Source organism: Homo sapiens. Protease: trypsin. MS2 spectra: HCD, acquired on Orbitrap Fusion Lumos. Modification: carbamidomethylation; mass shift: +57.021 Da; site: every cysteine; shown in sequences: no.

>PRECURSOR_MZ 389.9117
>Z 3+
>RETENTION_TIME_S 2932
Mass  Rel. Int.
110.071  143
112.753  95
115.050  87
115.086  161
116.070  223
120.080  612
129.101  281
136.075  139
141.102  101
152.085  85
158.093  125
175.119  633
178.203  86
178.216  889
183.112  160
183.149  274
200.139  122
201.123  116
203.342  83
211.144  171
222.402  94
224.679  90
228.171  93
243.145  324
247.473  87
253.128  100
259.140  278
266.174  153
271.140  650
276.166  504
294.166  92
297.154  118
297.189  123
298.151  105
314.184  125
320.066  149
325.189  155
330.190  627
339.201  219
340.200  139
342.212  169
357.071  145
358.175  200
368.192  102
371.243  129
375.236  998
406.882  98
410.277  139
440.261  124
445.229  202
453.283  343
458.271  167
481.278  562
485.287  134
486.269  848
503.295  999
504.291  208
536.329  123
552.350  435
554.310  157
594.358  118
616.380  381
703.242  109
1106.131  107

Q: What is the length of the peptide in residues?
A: 9 residues.

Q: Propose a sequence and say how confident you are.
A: {"VK(gg)PLLQVTR": "99%"}

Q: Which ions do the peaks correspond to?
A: 503.295 is y4, 375.236 is y3, 486.269 is y4-17, 175.119 is y1, 276.166 is y2, 552.350 is b4, 616.380 is y5, 453.283 is int. K(gg)PL, 243.145 is y4-18^2+, 259.140 is y2-17, 342.212 is b2, 325.189 is b2-17, 485.287 is y4-18, 158.093 is y1-17